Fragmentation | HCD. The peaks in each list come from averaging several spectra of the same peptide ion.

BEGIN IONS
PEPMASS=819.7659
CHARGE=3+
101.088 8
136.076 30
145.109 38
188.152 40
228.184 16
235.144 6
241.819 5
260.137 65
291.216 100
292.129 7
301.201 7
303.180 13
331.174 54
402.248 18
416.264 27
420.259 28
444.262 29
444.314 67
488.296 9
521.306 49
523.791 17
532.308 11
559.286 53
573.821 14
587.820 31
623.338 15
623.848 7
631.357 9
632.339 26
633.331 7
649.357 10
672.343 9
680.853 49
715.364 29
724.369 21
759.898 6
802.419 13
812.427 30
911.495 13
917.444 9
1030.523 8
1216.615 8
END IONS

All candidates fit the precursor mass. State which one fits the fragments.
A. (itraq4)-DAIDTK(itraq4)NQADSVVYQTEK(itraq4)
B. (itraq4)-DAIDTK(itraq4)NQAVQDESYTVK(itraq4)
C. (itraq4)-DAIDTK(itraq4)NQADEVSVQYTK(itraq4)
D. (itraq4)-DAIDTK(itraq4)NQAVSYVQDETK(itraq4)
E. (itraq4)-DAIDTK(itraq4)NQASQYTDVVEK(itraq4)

A ((itraq4)-DAIDTK(itraq4)NQADSVVYQTEK(itraq4)). Matched b and y ions per candidate: 14 for A, 8 for B, 9 for C, 10 for D and 10 for E.

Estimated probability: 0.99
Identified fragments:
immonium Y 136.08
tag ion 145.11
b1 260.14
y1 291.22
internal-YQ 292.13
a2 303.18
b2 331.17
y2-H2O 402.25
a3 416.26
y2 420.26
b3 444.26
internal-TK(itraq4)N 488.30
y3 521.31
b7++ 523.79
b4 559.29
b8++ 587.82
b9++ 623.34
b9++ 13C 623.85
y4-H2O 631.36
y4-NH3 632.34
y10-H2O++ 633.33
b10-NH3++ 672.34
b10++ 680.85
b11-H2O++ 715.36
b11++ 724.37
y5 812.43
y6 911.50